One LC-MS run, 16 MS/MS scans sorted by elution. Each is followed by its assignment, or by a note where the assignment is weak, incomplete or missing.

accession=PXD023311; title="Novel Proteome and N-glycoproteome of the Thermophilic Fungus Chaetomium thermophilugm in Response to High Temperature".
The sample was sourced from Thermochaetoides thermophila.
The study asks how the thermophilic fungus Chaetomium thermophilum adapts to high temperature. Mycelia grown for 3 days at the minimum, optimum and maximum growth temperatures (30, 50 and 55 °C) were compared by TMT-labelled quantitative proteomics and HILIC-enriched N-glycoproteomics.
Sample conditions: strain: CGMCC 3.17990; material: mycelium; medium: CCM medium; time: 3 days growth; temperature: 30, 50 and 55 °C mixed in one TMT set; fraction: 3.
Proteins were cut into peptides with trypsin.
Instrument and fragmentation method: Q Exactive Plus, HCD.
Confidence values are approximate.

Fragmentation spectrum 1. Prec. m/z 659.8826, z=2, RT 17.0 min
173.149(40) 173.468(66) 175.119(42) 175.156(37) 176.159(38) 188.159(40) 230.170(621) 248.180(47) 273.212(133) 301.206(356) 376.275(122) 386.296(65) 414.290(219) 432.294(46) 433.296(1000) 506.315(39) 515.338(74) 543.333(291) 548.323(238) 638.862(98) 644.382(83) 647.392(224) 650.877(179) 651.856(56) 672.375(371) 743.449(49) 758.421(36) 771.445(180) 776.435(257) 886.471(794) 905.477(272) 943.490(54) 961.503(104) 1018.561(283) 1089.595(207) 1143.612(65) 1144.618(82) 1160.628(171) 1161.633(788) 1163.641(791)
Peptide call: (tmt)-ALEEVDGK(tmt)
Posterior probability: 99%
Alternative assignments: none in contention
Protein's organism: Chaetomium thermophilum
Explained peaks:
376.275 → y1
433.296 → y2
548.323 → y3
647.392 → y4
776.435 → y5
905.477 → y6
1018.561 → y7
301.206 → b1
414.290 → b2
543.333 → b3
672.375 → b4
771.445 → b5
886.471 → b6
943.490 → b7
758.421 → y5-H2O
273.212 → a1
386.296 → a2
515.338 → a3
644.382 → a4
743.449 → a5
650.877 → precursor-H2O++
230.170 → whole tag

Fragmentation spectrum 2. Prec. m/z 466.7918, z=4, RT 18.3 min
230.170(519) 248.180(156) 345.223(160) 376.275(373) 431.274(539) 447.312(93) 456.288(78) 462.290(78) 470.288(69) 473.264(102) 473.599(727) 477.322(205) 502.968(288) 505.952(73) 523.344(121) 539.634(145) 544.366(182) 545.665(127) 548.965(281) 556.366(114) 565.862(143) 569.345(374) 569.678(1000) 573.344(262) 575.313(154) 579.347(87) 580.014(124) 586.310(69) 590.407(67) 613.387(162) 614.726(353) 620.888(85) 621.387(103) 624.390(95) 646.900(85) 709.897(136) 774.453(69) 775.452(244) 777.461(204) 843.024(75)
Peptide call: not identified

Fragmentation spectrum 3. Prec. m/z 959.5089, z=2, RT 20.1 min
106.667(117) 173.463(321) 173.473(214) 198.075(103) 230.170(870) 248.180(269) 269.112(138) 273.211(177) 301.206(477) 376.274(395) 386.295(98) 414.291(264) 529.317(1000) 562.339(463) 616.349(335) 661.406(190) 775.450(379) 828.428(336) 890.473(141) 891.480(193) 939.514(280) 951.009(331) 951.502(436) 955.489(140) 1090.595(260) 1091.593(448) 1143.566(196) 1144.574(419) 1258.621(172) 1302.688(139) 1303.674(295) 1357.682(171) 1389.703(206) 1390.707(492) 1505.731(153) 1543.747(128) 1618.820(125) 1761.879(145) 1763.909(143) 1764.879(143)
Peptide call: (tmt)-AIDSPDSLDNVGEK(tmt)
Posterior probability: 99%
Alternative assignments: none in contention
Protein's organism: Chaetomium thermophilum
Explained peaks:
376.274 → y1
562.339 → y3
661.406 → y4
775.450 → y5
890.473 → y6
1090.595 → y8
1389.703 → y11
301.206 → b1
414.291 → b2
529.317 → b3
616.349 → b4
828.428 → b6
1143.566 → b9
273.211 → a1
386.295 → a2
230.170 → whole tag

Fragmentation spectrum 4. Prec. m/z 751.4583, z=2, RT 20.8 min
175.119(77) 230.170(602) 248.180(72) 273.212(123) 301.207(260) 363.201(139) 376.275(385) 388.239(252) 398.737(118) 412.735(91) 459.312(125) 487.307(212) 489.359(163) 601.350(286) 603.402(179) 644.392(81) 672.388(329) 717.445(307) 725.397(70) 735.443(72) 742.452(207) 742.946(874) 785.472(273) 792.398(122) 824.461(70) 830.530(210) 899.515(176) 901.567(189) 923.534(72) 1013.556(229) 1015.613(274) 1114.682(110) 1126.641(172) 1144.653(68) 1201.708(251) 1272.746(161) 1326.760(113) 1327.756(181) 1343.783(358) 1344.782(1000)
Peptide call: (tmt)-ASVNALNNLK(tmt)
Posterior probability: 99%
Alternative assignments: none in contention
Protein's organism: Chaetomium thermophilum
Explained peaks:
376.275 → y1
489.359 → y2
603.402 → y3
717.445 → y4
830.530 → y5
901.567 → y6
1015.613 → y7
1114.682 → y8
1201.708 → y9
301.207 → b1
388.239 → b2
487.307 → b3
601.350 → b4
672.388 → b5
785.472 → b6
899.515 → b7
1013.556 → b8
1126.641 → b9
273.212 → a1
459.312 → a3
644.392 → a5
742.452 → precursor-H2O++
742.946 → precursor-NH3++
230.170 → whole tag

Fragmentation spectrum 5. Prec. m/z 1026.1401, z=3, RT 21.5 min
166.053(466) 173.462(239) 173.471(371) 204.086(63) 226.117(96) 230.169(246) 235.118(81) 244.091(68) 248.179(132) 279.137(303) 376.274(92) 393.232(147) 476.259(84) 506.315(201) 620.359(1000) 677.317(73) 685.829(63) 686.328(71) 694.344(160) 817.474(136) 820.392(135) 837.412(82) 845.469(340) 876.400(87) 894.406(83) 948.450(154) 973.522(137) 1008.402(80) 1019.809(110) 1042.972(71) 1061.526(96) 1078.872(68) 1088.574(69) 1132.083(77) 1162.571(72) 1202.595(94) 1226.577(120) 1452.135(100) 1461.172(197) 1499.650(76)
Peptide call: (tmt)-YLNPQQNDNAMDTDPHAGLTQDQIM(ox) at M+1
Posterior probability: 90%
Alternative assignments: none in contention
Protein's organism: Chaetomium thermophilum
Explained peaks:
166.053 → y1
279.137 → y2
1226.577 → y11
393.232 → b1
506.315 → b2
620.359 → b3
845.469 → b5
973.522 → b6
1202.595 → b8
817.474 → a5
226.117 → int PQ
235.118 → int PH
244.091 → int QD
476.259 → int PHAGL
230.169 → whole tag

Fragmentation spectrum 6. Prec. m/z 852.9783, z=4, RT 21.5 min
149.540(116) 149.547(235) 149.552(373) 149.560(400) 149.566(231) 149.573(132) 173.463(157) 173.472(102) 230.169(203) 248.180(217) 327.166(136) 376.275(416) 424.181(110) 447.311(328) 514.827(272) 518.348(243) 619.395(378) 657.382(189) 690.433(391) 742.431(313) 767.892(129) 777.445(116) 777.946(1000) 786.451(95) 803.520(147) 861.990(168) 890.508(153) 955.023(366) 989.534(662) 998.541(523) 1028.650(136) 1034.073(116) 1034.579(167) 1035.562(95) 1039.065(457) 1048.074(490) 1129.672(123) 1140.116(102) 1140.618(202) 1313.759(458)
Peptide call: (tmt)-AVEAAK(tmt)PAASEAPAGESVPSPTQLATAAK(tmt) at M+1
Posterior probability: 99%
Alternative assignments: none in contention
Protein's organism: Chaetomium thermophilum
Explained peaks:
376.275 → y1
447.311 → y2
518.348 → y3
619.395 → y4
690.433 → y5
803.520 → y6
1129.672 → y9
1313.759 → y11
657.382 → y11++
1028.650 → b6
514.827 → b6++
742.431 → b11++
777.946 → b12++
861.990 → b14++
890.508 → b15++
955.023 → b16++
998.541 → b17++
1048.074 → b18++
1140.116 → b20++
989.534 → b17-H2O++
1039.065 → b18-H2O++
327.166 → int PTQ
230.169 → whole tag
1140.618 → b20++ isotope

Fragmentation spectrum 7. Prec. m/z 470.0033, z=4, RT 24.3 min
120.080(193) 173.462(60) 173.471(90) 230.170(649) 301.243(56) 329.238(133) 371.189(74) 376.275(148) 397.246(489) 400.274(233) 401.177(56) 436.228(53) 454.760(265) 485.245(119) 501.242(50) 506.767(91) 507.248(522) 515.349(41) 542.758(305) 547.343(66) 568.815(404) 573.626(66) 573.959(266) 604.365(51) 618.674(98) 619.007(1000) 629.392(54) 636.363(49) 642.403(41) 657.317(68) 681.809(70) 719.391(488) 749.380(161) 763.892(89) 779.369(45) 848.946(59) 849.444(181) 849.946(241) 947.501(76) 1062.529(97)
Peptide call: (tmt)-VAFGDIDDFNRK(tmt), carrying a sodium ion in place of a proton (+21.982 Da) at an undetermined site
Posterior probability: 90%
Alternative assignments: none in contention
Protein's organism: Chaetomium thermophilum
Explained peaks:
376.275 → y1
397.246 → y4++
454.760 → y5++
329.238 → b1
400.274 → b2
547.343 → b3
604.365 → b4
719.391 → b5
515.349 → y2-NH3
629.392 → y3-NH3
657.317 → y9-NH3++
301.243 → a1
120.080 → immonium F
230.170 → whole tag

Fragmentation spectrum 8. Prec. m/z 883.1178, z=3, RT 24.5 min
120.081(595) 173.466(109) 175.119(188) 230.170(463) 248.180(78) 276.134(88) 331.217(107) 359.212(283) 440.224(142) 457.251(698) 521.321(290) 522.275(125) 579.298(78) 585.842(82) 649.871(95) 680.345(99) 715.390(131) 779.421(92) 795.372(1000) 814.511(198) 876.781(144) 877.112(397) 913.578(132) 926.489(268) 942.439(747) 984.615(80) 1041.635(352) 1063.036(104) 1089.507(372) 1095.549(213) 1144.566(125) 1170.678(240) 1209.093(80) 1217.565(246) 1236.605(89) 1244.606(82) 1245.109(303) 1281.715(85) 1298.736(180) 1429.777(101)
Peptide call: (tmt)-EYGTDFFQMQEGAVK(tmt)PGQR at M+1
Posterior probability: 99%
Alternative assignments: none in contention
Protein's organism: Chaetomium thermophilum
Explained peaks:
175.119 → y1
457.251 → y4
814.511 → y5
913.578 → y6
984.615 → y7
1041.635 → y8
521.321 → y8++
1170.678 → y9
585.842 → y9++
1298.736 → y10
649.871 → y10++
1429.777 → y11
715.390 → y11++
779.421 → y12++
926.489 → y14++
1063.036 → y17++
1144.566 → y18++
359.212 → b1
522.275 → b2
579.298 → b3
680.345 → b4
795.372 → b5
942.439 → b6
1089.507 → b7
1217.565 → b8
1095.549 → b15++
1236.605 → b18++
440.224 → y4-NH3
1281.715 → y10-NH3
331.217 → a1
876.781 → precursor-H2O+++
877.112 → precursor-NH3+++
276.134 → int FQ
120.081 → immonium F
230.170 → whole tag

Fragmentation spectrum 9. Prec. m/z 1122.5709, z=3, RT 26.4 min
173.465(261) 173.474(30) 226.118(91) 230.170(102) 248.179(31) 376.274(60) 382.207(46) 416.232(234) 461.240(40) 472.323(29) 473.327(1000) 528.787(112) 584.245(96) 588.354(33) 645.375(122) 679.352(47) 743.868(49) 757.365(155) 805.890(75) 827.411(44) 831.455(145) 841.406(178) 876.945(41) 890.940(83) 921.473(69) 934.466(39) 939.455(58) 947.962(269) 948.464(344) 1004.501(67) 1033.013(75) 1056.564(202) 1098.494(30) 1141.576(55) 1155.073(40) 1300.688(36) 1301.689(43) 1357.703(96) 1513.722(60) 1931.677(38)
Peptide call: (tmt)-ADHRPDFTNTEPAVNIGPFPQWGDPK(tmt) at M+1
Posterior probability: 99%
Alternative assignments: none in contention
Protein's organism: Chaetomium thermophilum
Explained peaks:
376.274 → y1
473.327 → y2
588.354 → y3
645.375 → y4
831.455 → y5
1056.564 → y7
528.787 → y7++
1300.688 → y9
1357.703 → y10
679.352 → y10++
416.232 → b2
921.473 → b6
461.240 → b6++
1513.722 → b11
757.365 → b11++
805.890 → b12++
841.406 → b13++
890.940 → b14++
947.962 → b15++
1004.501 → b16++
1033.013 → b17++
1155.073 → b19++
939.455 → b15-NH3++
226.118 → int PQ
382.207 → int PAVN
584.245 → int PQWGD
230.170 → whole tag
948.464 → b15++ isotope
1301.689 → y9 isotope

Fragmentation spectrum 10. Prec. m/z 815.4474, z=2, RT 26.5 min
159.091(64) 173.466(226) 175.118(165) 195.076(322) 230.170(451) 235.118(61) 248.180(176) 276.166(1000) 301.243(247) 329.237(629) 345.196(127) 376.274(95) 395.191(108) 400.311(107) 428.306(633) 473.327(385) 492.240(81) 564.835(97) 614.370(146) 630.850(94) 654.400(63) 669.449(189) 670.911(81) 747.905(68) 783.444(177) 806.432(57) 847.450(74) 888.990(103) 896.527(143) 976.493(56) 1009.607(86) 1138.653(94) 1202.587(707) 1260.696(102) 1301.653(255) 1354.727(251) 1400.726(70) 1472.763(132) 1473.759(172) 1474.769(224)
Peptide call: (tmt)-VVPEELLQ(deam)TDTR
Posterior probability: 99%
Alternative assignments: none in contention
Protein's organism: Chaetomium thermophilum
Explained peaks:
175.118 → y1
276.166 → y2
492.240 → y4
847.450 → y7
976.493 → y8
1202.587 → y10
1301.653 → y11
329.237 → b1
428.306 → b2
654.400 → b4
783.444 → b5
896.527 → b6
1009.607 → b7
1138.653 → b8
1354.727 → b10
301.243 → a1
400.311 → a2
230.170 → whole tag

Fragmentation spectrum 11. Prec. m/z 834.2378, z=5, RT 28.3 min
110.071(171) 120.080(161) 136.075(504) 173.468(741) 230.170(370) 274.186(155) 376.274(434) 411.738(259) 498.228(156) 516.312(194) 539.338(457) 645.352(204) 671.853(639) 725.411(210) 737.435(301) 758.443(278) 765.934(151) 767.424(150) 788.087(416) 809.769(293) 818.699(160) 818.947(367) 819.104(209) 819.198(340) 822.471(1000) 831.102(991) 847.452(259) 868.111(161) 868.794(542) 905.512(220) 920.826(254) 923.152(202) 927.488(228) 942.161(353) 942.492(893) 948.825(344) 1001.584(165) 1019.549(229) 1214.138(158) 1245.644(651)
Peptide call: (tmt)-LHRPIM(ox)PTLPESRPQTFDEIYGPPENFLEIEVR at M+1
Posterior probability: 85%
Alternative assignments: none in contention
Protein's organism: Chaetomium thermophilum
Explained peaks:
274.186 → y2
516.312 → y4
645.352 → y5
758.443 → y6
905.512 → y7
1019.549 → y8
1245.644 → y10
671.853 → y11++
765.934 → b11++
788.087 → b18+++
831.102 → b19+++
868.794 → b20+++
923.152 → b21+++
942.161 → b22+++
110.071 → immonium H
120.080 → immonium F
136.075 → immonium Y
230.170 → whole tag
942.492 → b22+++ isotope

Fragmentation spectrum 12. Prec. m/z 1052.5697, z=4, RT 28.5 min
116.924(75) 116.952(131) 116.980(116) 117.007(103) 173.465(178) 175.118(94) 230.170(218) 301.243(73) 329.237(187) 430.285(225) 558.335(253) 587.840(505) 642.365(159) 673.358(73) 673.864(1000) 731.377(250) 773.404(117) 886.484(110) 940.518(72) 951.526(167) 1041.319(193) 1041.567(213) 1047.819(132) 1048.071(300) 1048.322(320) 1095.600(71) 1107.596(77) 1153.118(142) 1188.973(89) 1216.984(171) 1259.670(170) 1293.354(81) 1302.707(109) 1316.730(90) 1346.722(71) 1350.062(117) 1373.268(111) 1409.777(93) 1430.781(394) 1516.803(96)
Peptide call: (tmt)-VTPDMLGSTGSITITK(tmt)EDTIILN(deam)GDGSK(tmt)DAIAQR at M+1
Posterior probability: 90%
Alternative assignments: none in contention
Protein's organism: Chaetomium thermophilum
Explained peaks:
175.118 → y1
558.335 → y5
673.358 → y6
587.840 → y9++
1346.722 → y11
673.864 → y11++
731.377 → y12++
951.526 → y16++
1302.707 → y20++
1409.777 → y22++
1107.596 → y28+++
1188.973 → y30+++
1259.670 → y32+++
1293.354 → y33+++
329.237 → b1
430.285 → b2
642.365 → b4
773.404 → b5
886.484 → b6
1095.600 → b17++
1153.118 → b18++
1316.730 → b21++
1373.268 → b22++
1430.781 → b23++
1516.803 → b25++
1216.984 → b29+++
301.243 → a1
1047.819 → precursor-H2O++++
1048.071 → precursor-NH3++++
230.170 → whole tag
1048.322 → precursor-NH3++++ isotope

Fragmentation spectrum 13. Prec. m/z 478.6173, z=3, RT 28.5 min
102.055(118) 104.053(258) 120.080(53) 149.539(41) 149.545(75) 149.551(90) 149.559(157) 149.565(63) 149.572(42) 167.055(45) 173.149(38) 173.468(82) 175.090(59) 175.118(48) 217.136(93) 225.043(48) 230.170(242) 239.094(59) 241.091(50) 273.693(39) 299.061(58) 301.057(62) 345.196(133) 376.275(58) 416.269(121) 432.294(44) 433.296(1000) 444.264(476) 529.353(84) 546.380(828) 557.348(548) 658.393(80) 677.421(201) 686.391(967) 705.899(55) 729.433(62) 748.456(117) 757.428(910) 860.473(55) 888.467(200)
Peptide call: not identified

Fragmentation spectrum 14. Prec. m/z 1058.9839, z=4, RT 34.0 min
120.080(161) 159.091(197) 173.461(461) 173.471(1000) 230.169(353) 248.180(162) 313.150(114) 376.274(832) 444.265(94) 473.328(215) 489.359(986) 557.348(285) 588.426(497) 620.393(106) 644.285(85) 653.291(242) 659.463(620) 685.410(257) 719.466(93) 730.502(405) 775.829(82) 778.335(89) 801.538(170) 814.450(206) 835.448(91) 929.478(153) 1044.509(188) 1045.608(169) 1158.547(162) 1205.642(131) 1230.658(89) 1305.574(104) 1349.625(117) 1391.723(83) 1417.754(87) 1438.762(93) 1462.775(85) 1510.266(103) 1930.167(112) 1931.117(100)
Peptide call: (tmt)-DVLQEDDNM(ox)EDFLNPNTATMDDAWC(cam)DEAAAVLK(tmt) at M+2
Posterior probability: 80%
Alternative assignments: (tmt)-DVLQEDDNM(ox)EDFLN(deam)PNTATMDDAWC(cam)DEAAAVLK(tmt) at M+1 (confidence 5%); (tmt)-DVLQEDDNM(ox)EDFLNPN(deam)TATMDDAWC(cam)DEAAAVLK(tmt) at M+1 (confidence 5%)
The extra dalton could be deamidation or an isotope peak.
Protein's organism: Chaetomium thermophilum
Explained peaks (best match):
376.274 → y1
489.359 → y2
588.426 → y3
659.463 → y4
730.502 → y5
801.538 → y6
1045.608 → y8
1205.642 → y9
1391.723 → y10
444.265 → b2
557.348 → b3
685.410 → b4
814.450 → b5
929.478 → b6
1044.509 → b7
1158.547 → b8
1305.574 → b9
313.150 → int PNT
120.080 → immonium F
159.091 → immonium W
230.169 → whole tag

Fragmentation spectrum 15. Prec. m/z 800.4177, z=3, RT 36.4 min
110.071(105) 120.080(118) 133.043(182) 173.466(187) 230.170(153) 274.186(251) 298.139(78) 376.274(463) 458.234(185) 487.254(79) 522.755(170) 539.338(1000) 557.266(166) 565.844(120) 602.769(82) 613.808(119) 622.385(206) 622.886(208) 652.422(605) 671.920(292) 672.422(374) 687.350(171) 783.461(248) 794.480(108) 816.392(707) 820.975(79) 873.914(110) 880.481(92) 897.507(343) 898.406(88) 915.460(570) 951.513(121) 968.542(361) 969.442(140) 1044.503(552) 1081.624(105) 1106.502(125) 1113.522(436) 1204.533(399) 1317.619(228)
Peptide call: (tmt)-IDNDEVEC(cam)LLANMIYK(tmt) at M+1
Posterior probability: 99%
Alternative assignments: none in contention
Protein's organism: Chaetomium thermophilum
Explained peaks:
376.274 → y1
539.338 → y2
652.422 → y3
783.461 → y4
897.507 → y5
968.542 → y6
1081.624 → y7
687.350 → b4
816.392 → b5
915.460 → b6
1044.503 → b7
1204.533 → b8
1317.619 → b9
880.481 → y5-NH3
951.513 → y6-NH3
133.043 → immonium C(cam)
230.170 → whole tag

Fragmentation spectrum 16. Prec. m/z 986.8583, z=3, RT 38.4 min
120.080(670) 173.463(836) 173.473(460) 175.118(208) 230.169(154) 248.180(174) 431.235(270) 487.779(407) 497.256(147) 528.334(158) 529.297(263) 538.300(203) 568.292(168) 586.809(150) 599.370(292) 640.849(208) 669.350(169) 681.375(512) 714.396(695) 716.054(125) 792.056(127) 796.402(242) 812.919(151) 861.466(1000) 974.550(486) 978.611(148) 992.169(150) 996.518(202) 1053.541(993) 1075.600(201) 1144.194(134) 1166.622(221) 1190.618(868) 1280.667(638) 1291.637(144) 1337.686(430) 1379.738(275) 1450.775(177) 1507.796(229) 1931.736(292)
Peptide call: (tmt)-NLAADFLTDFIQVNIGSLDLAANHR at M+1
Posterior probability: 99%
Alternative assignments: none in contention
Protein's organism: Chaetomium thermophilum
Explained peaks:
175.118 → y1
497.256 → y4
568.292 → y5
681.375 → y6
796.402 → y7
996.518 → y9
1053.541 → y10
1166.622 → y11
1280.667 → y12
1379.738 → y13
1507.796 → y14
528.334 → b3
599.370 → b4
714.396 → b5
861.466 → b6
974.550 → b7
1075.600 → b8
1190.618 → b9
1337.686 → b10
1450.775 → b11
120.080 → immonium F
230.169 → whole tag